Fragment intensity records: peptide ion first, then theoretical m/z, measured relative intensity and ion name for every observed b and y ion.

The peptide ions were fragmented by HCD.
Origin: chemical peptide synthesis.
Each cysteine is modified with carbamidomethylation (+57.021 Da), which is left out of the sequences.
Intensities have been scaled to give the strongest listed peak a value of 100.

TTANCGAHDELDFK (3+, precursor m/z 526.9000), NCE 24
147.113 | 3 [y(1)]; 203.103 | 24 [b(2)]; 294.181 | 29 [y(2)];
452.214 | 1 [y(7) 2+]; 516.243 | 3 [y(9) 2+]; 522.292 | 1 [y(4)];
596.259 | 8 [y(10) 2+]; 643.259 | 5 [b(12) 2+]; 653.280 | 21 [y(11) 2+];
688.799 | 100 [y(12) 2+]; 739.322 | 18 [y(13) 2+]; 766.362 | 2 [y(6)];
903.421 | 2 [y(7)]; 1031.479 | 1 [y(9)]

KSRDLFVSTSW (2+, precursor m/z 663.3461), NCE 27
205.097 | 59 [y(1)]; 292.129 | 100 [y(2)]; 393.177 | 9 [y(3)];
423.745 | 14 [b(7) 2+]; 467.261 | 18 [b(8) 2+]; 480.209 | 18 [y(4)];
487.262 | 9 [b(4)]; 517.785 | 32 [b(9) 2+]; 561.301 | 55 [b(10) 2+];
579.277 | 5 [y(5)]; 600.346 | 9 [b(5)]; 747.415 | 27 [b(6)];
846.483 | 86 [b(7)]; 933.515 | 32 [b(8)]; 1034.563 | 36 [b(9)];
1121.595 | 27 [b(10)]; 1197.590 | 14 [y(10)]

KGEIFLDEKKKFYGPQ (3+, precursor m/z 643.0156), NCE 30
147.076 | 51 [y(1)]; 186.124 | 4 [b(2)]; 244.129 | 69 [y(2)];
301.151 | 37 [y(3)]; 315.166 | 9 [b(3)]; 428.250 | 11 [b(4)];
434.240 | 7 [y(7) 2+]; 464.214 | 12 [y(4)]; 498.287 | 25 [y(8) 2+];
562.809 | 52 [y(9) 2+]; 575.319 | 16 [b(5)]; 594.835 | 6 [b(10) 2+];
611.282 | 7 [y(5)]; 620.322 | 9 [y(10) 2+]; 658.882 | 8 [b(11) 2+];
676.864 | 10 [y(11) 2+]; 688.403 | 10 [b(6)]; 732.417 | 7 [b(12) 2+];
739.377 | 19 [y(6)]; 750.398 | 25 [y(12) 2+]; 803.430 | 45 [b(7)];
806.940 | 18 [y(13) 2+]; 813.948 | 18 [b(13) 2+]; 842.459 | 31 [b(14) 2+];
867.472 | 25 [y(7)]; 871.462 | 18 [y(14) 2+]; 890.985 | 12 [b(15) 2+];
899.972 | 100 [y(15) 2+]; 932.472 | 16 [b(8)]; 995.567 | 5 [y(8)];
1060.567 | 6 [b(9)]; 1124.610 | 3 [y(9)]; 1188.662 | 3 [b(10)];
1239.637 | 5 [y(10)]; 1352.721 | 2 [y(11)]; 1499.789 | 2 [y(12)]

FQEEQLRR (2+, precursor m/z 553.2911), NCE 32
175.119 | 100 [y(1)]; 276.134 | 62 [b(2)]; 286.685 | 26 [y(4) 2+];
351.206 | 57 [y(5) 2+]; 405.177 | 12 [b(3)]; 415.728 | 11 [y(6) 2+];
479.757 | 30 [y(7) 2+]; 572.363 | 16 [y(4)]; 701.405 | 8 [y(5)];
830.448 | 31 [y(6)]; 931.463 | 50 [b(7)]

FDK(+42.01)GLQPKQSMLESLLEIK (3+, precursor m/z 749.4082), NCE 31
147.113 | 38 [y(1)]; 260.197 | 75 [y(2)]; 263.103 | 35 [b(2)];
389.239 | 33 [y(3)]; 433.208 | 86 [b(3)]; 472.787 | 1 [y(8) 2+];
490.230 | 36 [b(4)]; 502.324 | 35 [y(4)]; 542.793 | 5 [b(9) 2+];
586.309 | 13 [b(10) 2+]; 603.314 | 41 [b(5)]; 615.408 | 16 [y(5)];
651.829 | 6 [b(11) 2+]; 702.440 | 67 [y(6)]; 708.371 | 2 [b(12) 2+];
709.900 | 20 [y(12) 2+]; 731.372 | 46 [b(6)]; 758.426 | 100 [y(13) 2+];
772.893 | 2 [b(13) 2+]; 816.409 | 10 [b(14) 2+]; 822.455 | 9 [y(14) 2+];
828.425 | 4 [b(7)]; 831.482 | 78 [y(7)]; 878.997 | 7 [y(15) 2+];
907.508 | 75 [y(16) 2+]; 944.566 | 72 [y(8)]; 956.520 | 2 [b(8)];
992.561 | 44 [y(17) 2+]; 1050.074 | 45 [y(18) 2+]; 1050.556 | 41 [b(18) 2+];
1075.607 | 22 [y(9)]; 1084.579 | 4 [b(9)]; 1162.639 | 50 [y(10)];
1171.611 | 6 [b(10)]; 1290.697 | 30 [y(11)]; 1302.651 | 6 [b(11)];
1418.792 | 4 [y(12)]; 1515.845 | 31 [y(13)]